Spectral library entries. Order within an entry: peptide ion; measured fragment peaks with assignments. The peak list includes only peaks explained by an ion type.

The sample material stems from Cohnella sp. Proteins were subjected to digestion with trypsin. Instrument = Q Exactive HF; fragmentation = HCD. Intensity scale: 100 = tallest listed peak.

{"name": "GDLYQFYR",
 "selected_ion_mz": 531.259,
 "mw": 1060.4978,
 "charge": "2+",
 "peaks": [[101.072,24,"imm. Q"],[120.081,70,"imm. F"],[136.076,97,"imm. Y"],[158.093,14,"y1-NH3"],[173.056,12,"b2"],[175.119,87,"y1"],[286.141,33,"b3"],[338.183,22,"y2"],[485.253,50,"y3"],[596.283,16,"y4-NH3"],[613.310,100,"y4"],[776.375,88,"y5"],[889.459,18,"y6"]]}
Match confidence: almost certain, 99%